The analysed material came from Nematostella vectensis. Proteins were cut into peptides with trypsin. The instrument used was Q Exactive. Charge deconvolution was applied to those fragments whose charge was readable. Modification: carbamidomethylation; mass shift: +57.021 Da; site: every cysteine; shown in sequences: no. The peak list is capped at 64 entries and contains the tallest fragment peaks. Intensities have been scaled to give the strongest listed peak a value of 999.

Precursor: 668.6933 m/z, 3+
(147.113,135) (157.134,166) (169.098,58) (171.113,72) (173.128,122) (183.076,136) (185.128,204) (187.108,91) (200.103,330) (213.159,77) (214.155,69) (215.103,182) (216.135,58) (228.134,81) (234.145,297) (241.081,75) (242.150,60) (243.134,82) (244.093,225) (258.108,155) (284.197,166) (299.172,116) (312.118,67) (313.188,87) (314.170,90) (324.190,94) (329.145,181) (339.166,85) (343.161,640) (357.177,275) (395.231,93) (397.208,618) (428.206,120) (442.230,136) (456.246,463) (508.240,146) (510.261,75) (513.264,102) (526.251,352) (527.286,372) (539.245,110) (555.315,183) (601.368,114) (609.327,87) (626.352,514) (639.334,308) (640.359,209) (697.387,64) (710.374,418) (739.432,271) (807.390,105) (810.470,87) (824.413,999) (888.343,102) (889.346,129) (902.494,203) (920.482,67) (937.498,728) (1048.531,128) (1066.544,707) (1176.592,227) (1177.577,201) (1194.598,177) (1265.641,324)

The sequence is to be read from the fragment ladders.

The 3+ precursor at m/z 668.6933 corresponds to a neutral mass of 2003.058 Da.

With water plus a proton (19.018) as the starting point, the y ladder from the C-terminus reads:
y1 147.113: +128.095 = K
y2 234.145: +87.032 = S
y3 397.208: +163.063 = Y
y4 526.251: +129.043 = E
y5 639.334: +113.083 = L/I
y6 710.374: +71.040 = A
y7 824.413: +114.039 = N
y8 937.498: +113.085 = L/I
y9 1066.544: +129.046 = E
y10 1194.598: +128.054 = Q
y11 1265.641: +71.043 = A
The gap from the last y ion to the whole peptide (MH+) is 738.42, which corresponds to a gap that this step does not resolve

b ladder from the N-terminus, baseline proton = 1.007:
b2 215.103: +214.096 = tentatively D + V, order unknown
b3 343.161: +128.058 = Q
b4 456.246: +113.085 = L/I
b5 555.315: +99.069 = V
b6 626.352: +71.037 = A
b7 739.432: +113.080 = L/I
b8 810.470: +71.038 = A

That gives (214.096 Da)QLVALAQELNALEYSK; these steps do not settle the rest. Read L as L or I.

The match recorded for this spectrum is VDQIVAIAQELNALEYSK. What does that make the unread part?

VD accounts for the 214.096 gap (calc. 214.095).
Its calculated mass is 2003.058 Da, and the precursor gives 2003.058.

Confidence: 99%
Annotated peaks:
m/z 147.113: y1
m/z 157.134: int. AI-CO
m/z 171.113: int. VA
m/z 185.128: int. AI
m/z 187.108: a2
m/z 200.103: int. AQ
m/z 213.159: int. IV
m/z 214.155: int. QI-CO
m/z 215.103: b2
m/z 216.135: y2-H2O
m/z 228.134: int. LN
m/z 234.145: y2
m/z 242.150: int. QI
m/z 243.134: int. EL
m/z 244.093: int. DQ
m/z 258.108: int. QE
m/z 284.197: int. IVA
m/z 299.172: int. LNA
m/z 313.188: int. IAQ
m/z 314.170: int. ALE
m/z 329.145: int. AQE
m/z 343.161: b3
m/z 357.177: int. DQI
m/z 397.208: y3
m/z 442.230: int. IAQE
m/z 456.246: b4
m/z 508.240: y4-H2O
m/z 526.251: y4
m/z 555.315: b5
m/z 609.327: b6-NH3
m/z 626.352: b6
m/z 639.334: y5
m/z 710.374: y6
m/z 739.432: b7
m/z 807.390: y7-NH3
m/z 810.470: b8
m/z 824.413: y7
m/z 920.482: y8-NH3
m/z 937.498: y8
m/z 1048.531: y9-H2O
m/z 1066.544: y9
m/z 1176.592: y10-H2O
m/z 1177.577: y10-NH3
m/z 1194.598: y10
m/z 1265.641: y11